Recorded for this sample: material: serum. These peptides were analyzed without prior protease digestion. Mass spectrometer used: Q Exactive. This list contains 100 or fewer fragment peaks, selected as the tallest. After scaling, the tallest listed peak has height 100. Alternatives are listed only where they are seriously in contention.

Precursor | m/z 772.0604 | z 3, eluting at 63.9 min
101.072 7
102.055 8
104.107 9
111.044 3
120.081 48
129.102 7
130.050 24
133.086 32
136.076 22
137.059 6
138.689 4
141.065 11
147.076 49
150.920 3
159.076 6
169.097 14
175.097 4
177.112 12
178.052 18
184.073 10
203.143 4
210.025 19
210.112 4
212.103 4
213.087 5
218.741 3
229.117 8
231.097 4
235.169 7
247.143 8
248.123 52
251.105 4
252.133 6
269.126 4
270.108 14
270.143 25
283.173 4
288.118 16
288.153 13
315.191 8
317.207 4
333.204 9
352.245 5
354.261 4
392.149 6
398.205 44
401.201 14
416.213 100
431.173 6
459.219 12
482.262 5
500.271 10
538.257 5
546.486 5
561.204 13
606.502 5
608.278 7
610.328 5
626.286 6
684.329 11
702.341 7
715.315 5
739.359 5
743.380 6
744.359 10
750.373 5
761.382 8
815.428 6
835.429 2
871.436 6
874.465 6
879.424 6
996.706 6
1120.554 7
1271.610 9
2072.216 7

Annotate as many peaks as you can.
147.076: y1 +Q; 248.123: y2 +T; 416.213: y4 +PA; 702.341: y7 +GTQ; 815.428: y8 +L; 159.076: b2 +GT; 288.118: b3 +E; 401.201: b4 +L; 500.271: b5 +V; 761.382: b7 +NF; 874.465: b8 +L; 130.050: y1-17; 231.097: y2-17; 398.205: y4-18; 684.329: y7-18; 141.065: b2-18; 270.108: b3-18; 482.262: b5-18; 744.359: b7-17; 169.097: int. PA; 229.117: int. VE; 247.143: int. FV; 252.133: int. PAT-18; 270.143: int. PAT; 101.072: imm Q; 102.055: imm E; 120.081: imm F; 136.076: imm Y

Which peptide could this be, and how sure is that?
* GTELVNFLSYFVELGTQPATQ - 0.99